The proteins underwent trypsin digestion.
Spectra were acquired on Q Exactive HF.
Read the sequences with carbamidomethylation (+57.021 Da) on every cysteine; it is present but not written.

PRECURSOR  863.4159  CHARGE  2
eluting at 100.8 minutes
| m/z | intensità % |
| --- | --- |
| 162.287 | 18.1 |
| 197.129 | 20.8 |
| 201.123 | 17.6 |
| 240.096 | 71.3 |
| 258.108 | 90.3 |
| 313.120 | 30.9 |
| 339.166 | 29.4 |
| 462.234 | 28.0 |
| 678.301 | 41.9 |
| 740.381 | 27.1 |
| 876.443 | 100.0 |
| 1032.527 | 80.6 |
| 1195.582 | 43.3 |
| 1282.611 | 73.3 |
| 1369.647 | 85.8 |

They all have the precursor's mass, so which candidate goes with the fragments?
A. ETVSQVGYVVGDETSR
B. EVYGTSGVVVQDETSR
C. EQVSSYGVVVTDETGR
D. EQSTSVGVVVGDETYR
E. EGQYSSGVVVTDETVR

Choose C, EQVSSYGVVVTDETGR. The b and y ions that match come to 0 for A, 1 for B, 8 for C, 1 for D and 0 for E.

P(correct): 99%
Ion assignments:
201.123 → int VT
240.096 → b2-H2O
258.108 → b2
339.166 → b3-H2O
462.234 → y4
678.301 → y6
876.443 → y8
1032.527 → y10
1195.582 → y11
1282.611 → y12
1369.647 → y13